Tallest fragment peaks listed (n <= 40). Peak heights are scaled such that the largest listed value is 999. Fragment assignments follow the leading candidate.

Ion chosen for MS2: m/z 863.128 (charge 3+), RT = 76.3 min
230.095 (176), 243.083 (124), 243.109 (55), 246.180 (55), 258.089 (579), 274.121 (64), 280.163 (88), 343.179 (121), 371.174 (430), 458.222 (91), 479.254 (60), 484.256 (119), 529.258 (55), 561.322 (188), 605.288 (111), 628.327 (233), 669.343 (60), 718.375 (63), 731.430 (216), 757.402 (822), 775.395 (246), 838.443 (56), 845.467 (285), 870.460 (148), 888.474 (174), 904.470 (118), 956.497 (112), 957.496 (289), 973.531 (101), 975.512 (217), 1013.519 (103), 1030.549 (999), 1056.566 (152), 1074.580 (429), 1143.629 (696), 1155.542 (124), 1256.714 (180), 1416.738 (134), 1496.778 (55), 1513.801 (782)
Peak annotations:
| m/z | ion |
|---|---|
| 230.095 | int PC[Carbamidomethyl]-CO |
| 243.109 | int QN |
| 246.180 | y2 |
| 258.089 | int PC[Carbamidomethyl] |
| 274.121 | int C[Carbamidomethyl]I |
| 371.174 | int PC[Carbamidomethyl]I |
| 458.222 | int KDDV |
| 479.254 | b9-H2O²⁺ |
| 484.256 | int PC[Carbamidomethyl]IL |
| 529.258 | b5 |
| 561.322 | y5 |
| 628.327 | b6 |
| 731.430 | y7 |
| 757.402 | y14²⁺ |
| 775.395 | b7 |
| 845.467 | y8 |
| 870.460 | b8-H2O |
| 888.474 | b8 |
| 956.497 | y9-NH3 |
| 957.496 | b18²⁺ |
| 973.531 | y9 |
| 975.512 | b9 |
| 1013.519 | y10-NH3 |
| 1030.549 | y10 |
| 1056.566 | b10-H2O |
| 1074.580 | b10 |
| 1143.629 | y11 |
| 1256.714 | y12 |
| 1416.738 | y13 |
| 1496.778 | y14-NH3 |
| 1513.801 | y14 |
Putative peptide: GIKDDVFLSVPC[Carbamidomethyl]ILGQNGISDLVK
Est. probability: 99%
Mods: carbamidomethylation on C12
Calculated monoisotopic mass: 2586.3727 Da
Intensity explained: 91%
From protein: L-lactate dehydrogenase A chain (LDHA, P00338)
Species: Homo sapiens
Precursor neutral mass: 2586.362 Da

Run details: This one is from Homo sapiens. Conditions of this sample: strain: HCA2-hTert; material: primary fibroblasts; genotype: wild type; treatment: heavy SILAC labeling (13C6 Arg, 13C6 Lys); time: 4 days of labeling; medium: SILAC MEM with 15% dialyzed FBS; setting: confluent quiescent culture; fraction: 8. Ions fragmented via HCD.